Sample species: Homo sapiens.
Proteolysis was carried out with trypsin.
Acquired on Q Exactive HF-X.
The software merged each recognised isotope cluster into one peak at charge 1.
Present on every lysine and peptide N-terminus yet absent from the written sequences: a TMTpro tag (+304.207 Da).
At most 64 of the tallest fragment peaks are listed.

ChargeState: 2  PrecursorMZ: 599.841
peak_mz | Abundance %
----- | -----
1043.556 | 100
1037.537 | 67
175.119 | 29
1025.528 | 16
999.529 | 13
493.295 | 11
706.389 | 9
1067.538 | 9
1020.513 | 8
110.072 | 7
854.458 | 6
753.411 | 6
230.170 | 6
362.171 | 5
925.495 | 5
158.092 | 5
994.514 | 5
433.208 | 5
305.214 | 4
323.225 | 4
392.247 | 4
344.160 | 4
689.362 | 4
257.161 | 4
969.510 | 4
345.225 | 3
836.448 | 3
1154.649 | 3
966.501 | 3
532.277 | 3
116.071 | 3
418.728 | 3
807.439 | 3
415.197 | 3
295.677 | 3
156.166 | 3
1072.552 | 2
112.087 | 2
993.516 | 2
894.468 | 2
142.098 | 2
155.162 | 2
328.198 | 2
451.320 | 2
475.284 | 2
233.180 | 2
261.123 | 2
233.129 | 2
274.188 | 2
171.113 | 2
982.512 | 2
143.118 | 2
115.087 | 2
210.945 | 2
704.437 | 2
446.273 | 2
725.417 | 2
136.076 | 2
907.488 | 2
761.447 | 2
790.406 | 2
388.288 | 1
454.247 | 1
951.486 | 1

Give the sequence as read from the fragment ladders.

Neutral mass 1197.667 Da (precursor m/z 599.841, 2+).

Reading the y ions from the C-terminus, with water plus a proton (19.018) as the start:
y1 175.119: +156.101 = R
y2 274.188: +99.069 = V
y3 345.225: +71.037 = A
y4 446.273: +101.048 = T
y6 706.389: +260.116 = a gap, perhaps L/I + M(+15.99), or P + Y
y7 807.439: +101.050 = T
Taking the last y ion from MH+ leaves 391.24 = S with the terminal +304.21

Stepping through the b ions from the N-terminus, beginning from a proton (1.007):
b1 392.247: +391.240 = S with the terminal +304.21
b2 493.295: +101.048 = T
b4 753.411: +260.116 = a gap, perhaps L/I + M(+15.99), or P + Y
b5 854.458: +101.047 = T
b6 925.495: +71.037 = A
Delta mass, final b ion to full peptide (MH+ minus water): 255.17 = a gap, perhaps R + V

The steps fix ST<gap 260.116>TAVR, where a mass stands for residues that they leave open.

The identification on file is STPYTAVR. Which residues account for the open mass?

260.116 = PY (calculated 260.116)
Total: 1197.668 Da calculated, 1197.667 Da from the precursor.

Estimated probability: 0.99
Assignments: y1 = 175.119; y2 = 274.188; y3 = 345.225; y4 = 446.273; y6 = 706.389; y7 = 807.439; b1 = 392.247; b2 = 493.295; b4 = 753.411; b5 = 854.458; b6 = 925.495; y1-NH3 = 158.092; y2-NH3 = 257.161; y3-NH3 = 328.198; y6-NH3 = 689.362; y7-NH3 = 790.406; b2-H2O = 475.284; b5-H2O = 836.448; b6-H2O = 907.488; a4 = 725.417; internal TPY-H2O = 344.160; internal TPY = 362.171; internal PYTA = 433.208; internal PYTAV = 532.277; imm. R-NH3 = 112.087; imm. Y = 136.076; whole tag = 305.214